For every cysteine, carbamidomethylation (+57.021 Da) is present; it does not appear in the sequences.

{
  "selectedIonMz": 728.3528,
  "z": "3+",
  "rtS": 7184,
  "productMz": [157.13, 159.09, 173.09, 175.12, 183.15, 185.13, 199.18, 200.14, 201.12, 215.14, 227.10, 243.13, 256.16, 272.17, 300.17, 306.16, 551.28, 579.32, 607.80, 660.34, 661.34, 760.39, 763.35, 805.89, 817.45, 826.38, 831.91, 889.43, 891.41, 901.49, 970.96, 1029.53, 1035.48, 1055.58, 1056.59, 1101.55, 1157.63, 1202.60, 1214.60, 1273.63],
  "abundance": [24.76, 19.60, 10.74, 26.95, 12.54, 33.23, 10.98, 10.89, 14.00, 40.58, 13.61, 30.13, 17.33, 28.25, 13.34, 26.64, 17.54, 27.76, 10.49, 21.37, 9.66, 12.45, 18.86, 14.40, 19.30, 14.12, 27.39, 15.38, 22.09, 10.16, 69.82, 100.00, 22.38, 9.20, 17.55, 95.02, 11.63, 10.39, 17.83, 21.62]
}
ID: IEYDAYRVDMEELNLGPR
Match confidence: 0.90
Runners-up: -
Formula: C95H147N25O32S; Calculated monoisotopic mass: 2182.0365 Da; Mass error: +0.0 ppm; Bond coverage: 5 of 17; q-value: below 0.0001; Protein: AH domain-containing protein (LOC115590491, A0A671TR84); Position in protein: 177-194; Protein's organism: Sparus aurata; Observed mass: 2182.037 Da
Matched peaks: 970.96 = y16(2+), 215.14 = a2, 243.13 = b2, 831.91 = y14(2+), 175.12 = y1, 1035.48 = y17(2+), 889.43 = y15(2+)

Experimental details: Sample origin: Sparus aurata. Recorded for this sample: material: skin mucus; treatment: hypoxia. For digestion, trypsin was used. MS/MS acquired on Q Exactive.